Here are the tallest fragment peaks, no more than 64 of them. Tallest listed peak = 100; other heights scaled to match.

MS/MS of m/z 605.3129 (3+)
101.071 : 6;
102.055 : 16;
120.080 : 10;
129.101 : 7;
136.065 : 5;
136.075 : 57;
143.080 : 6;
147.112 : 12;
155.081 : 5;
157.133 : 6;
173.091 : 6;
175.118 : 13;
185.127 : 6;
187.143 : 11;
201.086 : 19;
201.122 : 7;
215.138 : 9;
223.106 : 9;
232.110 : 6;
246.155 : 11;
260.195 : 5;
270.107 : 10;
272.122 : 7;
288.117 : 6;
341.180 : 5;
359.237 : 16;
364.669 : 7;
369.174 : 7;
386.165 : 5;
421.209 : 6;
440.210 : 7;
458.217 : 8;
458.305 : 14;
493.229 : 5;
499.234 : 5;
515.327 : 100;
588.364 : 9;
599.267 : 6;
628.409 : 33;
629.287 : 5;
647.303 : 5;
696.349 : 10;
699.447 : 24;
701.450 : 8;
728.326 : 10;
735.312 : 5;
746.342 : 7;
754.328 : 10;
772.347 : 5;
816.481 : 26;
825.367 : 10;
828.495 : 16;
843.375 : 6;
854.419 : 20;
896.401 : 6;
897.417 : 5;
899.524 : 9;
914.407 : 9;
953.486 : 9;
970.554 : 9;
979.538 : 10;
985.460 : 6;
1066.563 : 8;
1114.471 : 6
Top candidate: LTDGPYTSYDLNTLLK - 99%
Calculated mass: 1812.9145 Da; Intensity explained: 26%; Bond coverage: 10 of 15; Measured neutral mass: 1812.917 Da; Residues the ladder does not order: L1-T2, D3-Y6, N12-T13
Fragment matches:
136.075 immonium Y
816.481 y7
147.112 y1
187.143 y3++
270.107 internal DGP
979.538 y8
215.138 b2
588.364 y5
701.450 y6
1066.563 y9
369.174 b4-H2O
129.101 y1-H2O
629.287 b6-H2O
260.195 y2
647.303 b6

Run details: Material from Marchantia polymorpha was analysed. The sample: run type: fraction series; material: thallus with rhizoids; pooled conditions: Tak-1, Tak-2, Mpfer-1, Mpmri-1; extract: strong cation exchange fractionation; fraction: SCX fraction 6. The proteins were cleaved with trypsin. Mass spectrometer: Q Exactive Plus. Fragmentation method: HCD.